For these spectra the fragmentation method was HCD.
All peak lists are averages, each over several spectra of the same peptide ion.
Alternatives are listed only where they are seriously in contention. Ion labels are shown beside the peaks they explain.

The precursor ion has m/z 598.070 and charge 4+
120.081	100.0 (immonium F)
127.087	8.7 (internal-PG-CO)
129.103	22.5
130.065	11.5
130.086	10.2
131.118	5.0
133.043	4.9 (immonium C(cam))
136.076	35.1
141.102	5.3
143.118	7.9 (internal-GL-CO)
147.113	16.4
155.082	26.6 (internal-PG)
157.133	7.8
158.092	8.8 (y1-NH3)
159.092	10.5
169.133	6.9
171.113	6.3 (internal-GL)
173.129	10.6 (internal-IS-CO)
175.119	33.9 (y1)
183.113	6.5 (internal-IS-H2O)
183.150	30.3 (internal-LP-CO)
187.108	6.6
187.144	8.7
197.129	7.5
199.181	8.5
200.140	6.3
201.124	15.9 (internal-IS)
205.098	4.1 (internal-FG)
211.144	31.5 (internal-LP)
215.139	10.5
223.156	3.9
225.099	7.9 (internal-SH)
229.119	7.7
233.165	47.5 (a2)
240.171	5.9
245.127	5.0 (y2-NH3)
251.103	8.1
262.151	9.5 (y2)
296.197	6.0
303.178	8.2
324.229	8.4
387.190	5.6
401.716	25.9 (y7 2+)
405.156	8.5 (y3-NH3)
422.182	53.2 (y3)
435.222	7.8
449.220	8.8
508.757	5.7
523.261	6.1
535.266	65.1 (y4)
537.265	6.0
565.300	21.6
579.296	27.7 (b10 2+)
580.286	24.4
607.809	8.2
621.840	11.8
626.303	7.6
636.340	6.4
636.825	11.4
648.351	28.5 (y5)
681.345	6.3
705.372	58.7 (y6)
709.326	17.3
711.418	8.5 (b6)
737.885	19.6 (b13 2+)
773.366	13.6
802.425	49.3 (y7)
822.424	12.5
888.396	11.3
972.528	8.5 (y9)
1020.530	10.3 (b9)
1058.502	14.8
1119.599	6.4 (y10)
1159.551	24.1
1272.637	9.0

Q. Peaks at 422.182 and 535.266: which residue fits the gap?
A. Here the gap is 113.084, a match for leucine or isoleucine (L/I) with its residue mass of 113.084.

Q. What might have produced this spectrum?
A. IFISHLHGDHLFGLPGLLC[+57.0215]SR
Reliability: almost certain, 99%

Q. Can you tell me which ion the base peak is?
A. The ion observed at m/z 120.081 is immonium F. It represents the immonium ion of phenylalanine.

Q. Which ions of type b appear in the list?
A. b6, b9, b10 and b13.